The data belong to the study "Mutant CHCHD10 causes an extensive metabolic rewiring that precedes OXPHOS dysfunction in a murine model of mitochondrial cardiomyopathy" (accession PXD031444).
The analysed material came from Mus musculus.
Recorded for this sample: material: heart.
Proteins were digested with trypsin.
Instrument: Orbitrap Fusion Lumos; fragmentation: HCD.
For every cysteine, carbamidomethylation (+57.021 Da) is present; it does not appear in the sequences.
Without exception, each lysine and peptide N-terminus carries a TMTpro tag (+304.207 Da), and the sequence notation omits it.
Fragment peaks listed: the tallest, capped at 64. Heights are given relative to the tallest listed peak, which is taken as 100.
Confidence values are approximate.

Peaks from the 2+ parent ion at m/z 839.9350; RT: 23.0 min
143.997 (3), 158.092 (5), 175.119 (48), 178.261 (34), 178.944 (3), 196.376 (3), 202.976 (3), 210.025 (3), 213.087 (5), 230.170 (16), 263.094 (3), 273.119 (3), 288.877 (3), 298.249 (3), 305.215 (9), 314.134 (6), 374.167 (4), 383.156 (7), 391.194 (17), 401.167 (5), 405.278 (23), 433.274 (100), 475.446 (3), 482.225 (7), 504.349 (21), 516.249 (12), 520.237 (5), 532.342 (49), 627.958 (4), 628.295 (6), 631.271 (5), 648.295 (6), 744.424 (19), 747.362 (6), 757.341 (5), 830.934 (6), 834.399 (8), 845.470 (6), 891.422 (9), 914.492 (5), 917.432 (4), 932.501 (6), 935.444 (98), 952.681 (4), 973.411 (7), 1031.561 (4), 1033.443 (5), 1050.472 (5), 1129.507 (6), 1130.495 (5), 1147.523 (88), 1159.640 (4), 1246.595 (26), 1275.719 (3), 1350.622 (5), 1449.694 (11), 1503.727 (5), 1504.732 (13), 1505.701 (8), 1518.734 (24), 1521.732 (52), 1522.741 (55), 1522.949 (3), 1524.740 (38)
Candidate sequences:
1) QVPDTSVQETDR - 0.99
Modified residues: only the fixed ones | Chemical formula: C63[13C]7H116N18[15N]2O27 | Error: +3.6 ppm | Matched intensity: 64% | Cleavages seen: 10 of 11 | Protein match: ER membrane protein complex subunit 4 (Emc4, Q9CZX9) | Protein positions: 51-62 | Precursor neutral mass: 1677.855 Da
Ion assignments: y1-NH3 158.092, y1 175.119, int. PD 213.087, y2-NH3 273.119, tag ion 305.215, int. PDT 314.134, y3-NH3 374.167, y3 391.194, int. PDTS 401.167, a1 405.278, b1 433.274, a2 504.349, y4 520.237, b2 532.342, int. PDTSVQ 628.295, y5-NH3 631.271, y5 648.295, b4 744.424, y6 747.362, parent-H2O^2+ 830.934, y7 834.399, b5 845.470, b6-H2O 914.492, y8-H2O 917.432, b6 932.501, y8 935.444, b7 1031.561, y9-NH3 1033.443, y9 1050.472, y10-H2O 1129.507, y10-NH3 1130.495, y10 1147.523, b8 1159.640, y11 1246.595